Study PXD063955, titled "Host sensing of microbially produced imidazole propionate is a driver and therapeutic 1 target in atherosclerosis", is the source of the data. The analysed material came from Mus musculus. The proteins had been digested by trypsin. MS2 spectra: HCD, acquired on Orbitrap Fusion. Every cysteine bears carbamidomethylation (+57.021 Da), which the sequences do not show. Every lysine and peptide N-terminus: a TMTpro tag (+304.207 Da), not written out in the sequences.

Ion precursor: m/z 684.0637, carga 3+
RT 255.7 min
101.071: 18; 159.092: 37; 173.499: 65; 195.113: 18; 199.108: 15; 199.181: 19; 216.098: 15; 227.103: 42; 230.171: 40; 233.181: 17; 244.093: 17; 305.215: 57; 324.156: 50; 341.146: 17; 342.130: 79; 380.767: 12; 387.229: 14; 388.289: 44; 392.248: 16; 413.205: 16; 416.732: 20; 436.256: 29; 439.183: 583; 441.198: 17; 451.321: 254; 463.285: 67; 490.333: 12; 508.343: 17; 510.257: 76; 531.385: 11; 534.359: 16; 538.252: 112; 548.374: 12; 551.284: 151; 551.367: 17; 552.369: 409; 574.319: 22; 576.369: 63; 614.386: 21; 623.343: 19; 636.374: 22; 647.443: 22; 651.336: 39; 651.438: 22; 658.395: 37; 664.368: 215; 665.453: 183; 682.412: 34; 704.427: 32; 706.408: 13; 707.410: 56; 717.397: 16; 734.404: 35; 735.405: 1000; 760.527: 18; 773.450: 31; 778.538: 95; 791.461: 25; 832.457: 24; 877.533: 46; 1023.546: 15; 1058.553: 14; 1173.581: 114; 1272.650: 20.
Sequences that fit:
1. MDLAPPEDVLLTK (high, 99%)
Formula: C80[13C]14H158N16[15N]4O27S
Precursor error: +0.8 ppm
Intensity explained: 80%
Cleavages seen: 11 of 12
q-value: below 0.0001
Taxon: Mus musculus
Neutral mass: 2049.169 Da
Residues the ladder does not order: P6-E7
Assignments:
mz,ion
195.11,internal PP
199.11,internal PE-CO
227.10,internal PE
305.22,intact tag
324.16,internal PPE
342.13,internal PED
380.77,y4-H2O++
436.26,b1+
439.18,internal PPED
441.20,internal PEDV
451.32,y1+
534.36,y2-H2O+
538.25,internal PPEDV
551.28,b2+
552.37,y2+
636.37,a3+
647.44,y3-H2O+
651.34,internal PPEDVL
658.40,y9++
664.37,b3+
665.45,y3+
707.41,a4+
717.40,b4-H2O+
735.41,b4+
760.53,y4-H2O+
778.54,y4+
832.46,b5+
1058.55,b7+
1173.58,b8+
1272.65,b9+